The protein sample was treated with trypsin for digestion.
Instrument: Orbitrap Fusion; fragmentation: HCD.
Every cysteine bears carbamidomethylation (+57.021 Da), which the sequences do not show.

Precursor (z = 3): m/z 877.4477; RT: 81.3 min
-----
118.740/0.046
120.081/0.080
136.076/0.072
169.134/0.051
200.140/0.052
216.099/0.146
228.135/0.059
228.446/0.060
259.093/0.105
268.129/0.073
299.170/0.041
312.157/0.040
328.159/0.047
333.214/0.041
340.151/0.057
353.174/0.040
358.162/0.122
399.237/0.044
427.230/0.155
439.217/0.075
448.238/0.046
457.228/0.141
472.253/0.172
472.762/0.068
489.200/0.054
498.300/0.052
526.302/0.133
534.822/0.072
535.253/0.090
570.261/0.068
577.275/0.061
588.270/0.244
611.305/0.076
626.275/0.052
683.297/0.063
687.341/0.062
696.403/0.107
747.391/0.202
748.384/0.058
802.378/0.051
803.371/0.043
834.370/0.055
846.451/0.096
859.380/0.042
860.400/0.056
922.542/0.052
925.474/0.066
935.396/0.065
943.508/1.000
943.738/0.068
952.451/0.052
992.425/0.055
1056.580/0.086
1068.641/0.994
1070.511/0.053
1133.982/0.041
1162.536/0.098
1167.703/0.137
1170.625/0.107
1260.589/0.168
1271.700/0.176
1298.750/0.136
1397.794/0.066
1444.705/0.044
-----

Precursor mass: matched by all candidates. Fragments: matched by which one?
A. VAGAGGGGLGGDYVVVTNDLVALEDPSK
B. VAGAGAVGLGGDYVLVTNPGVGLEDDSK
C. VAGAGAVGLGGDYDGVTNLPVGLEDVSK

VAGAGAVGLGGDYDGVTNLPVGLEDVSK (C). Ion types: b and y; matched: 2 for A, 6 for B and 17 for C.

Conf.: secure
Identified fragments:
136.076 immonium Y
200.140 a3
216.099 int(TN)
228.135 b3
299.170 b4
333.214 y3
399.237 a6
427.230 b6
448.238 y4
472.253 y9^2
498.300 a7
526.302 b7
577.275 y5
611.305 int(PVGLED)
696.403 b9
747.391 y7
846.451 y8
925.474 b12
943.508 y9
1056.580 y10
1070.511 b13-H2O
1170.625 y11
1260.589 b15
1271.700 y12
Another precursor seems to contribute: EEVVMVPGVQNSLLLK/2 at m/z 877.99, with b2 259.093, b3 358.162, b4 457.228, b5 588.270, b6 687.341, y10 1068.641, y11 1167.703, y12 1298.750